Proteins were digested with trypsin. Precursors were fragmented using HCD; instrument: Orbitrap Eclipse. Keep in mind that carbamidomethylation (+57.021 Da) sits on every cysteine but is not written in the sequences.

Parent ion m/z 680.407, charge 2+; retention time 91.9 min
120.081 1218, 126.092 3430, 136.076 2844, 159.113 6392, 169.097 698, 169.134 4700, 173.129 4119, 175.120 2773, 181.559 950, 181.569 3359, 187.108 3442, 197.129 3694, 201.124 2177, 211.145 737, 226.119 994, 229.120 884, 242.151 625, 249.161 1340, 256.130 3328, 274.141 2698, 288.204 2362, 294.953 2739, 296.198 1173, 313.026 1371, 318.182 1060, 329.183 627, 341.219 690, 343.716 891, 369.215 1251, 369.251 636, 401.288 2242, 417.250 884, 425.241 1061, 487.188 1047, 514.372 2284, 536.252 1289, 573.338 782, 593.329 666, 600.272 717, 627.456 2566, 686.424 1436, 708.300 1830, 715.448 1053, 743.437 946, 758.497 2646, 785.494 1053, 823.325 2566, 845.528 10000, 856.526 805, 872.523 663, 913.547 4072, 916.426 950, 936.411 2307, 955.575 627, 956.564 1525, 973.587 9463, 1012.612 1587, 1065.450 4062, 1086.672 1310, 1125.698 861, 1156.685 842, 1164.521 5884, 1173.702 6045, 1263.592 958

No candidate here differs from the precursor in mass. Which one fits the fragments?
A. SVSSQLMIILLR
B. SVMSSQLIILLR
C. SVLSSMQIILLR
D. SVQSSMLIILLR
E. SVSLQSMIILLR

Selected: E, SVSLQSMIILLR.

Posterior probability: 99%
Interpreted peaks:
159.11  a2+
169.10  b2-H2O+
173.13  int(SL-CO)
175.12  y1+
187.11  b2+
201.12  int(SL)
242.15  int(LQ)
256.13  b3-H2O+
274.14  b3+
288.20  y2+
329.18  int(SLQ)
369.22  b4-H2O+
401.29  y3+
514.37  y4+
627.46  y5+
758.50  y6+
845.53  y7+
955.58  y8-H2O+
956.56  y8-NH3+
973.59  y8+
1086.67  y9+
1156.69  y10-NH3+
1173.70  y10+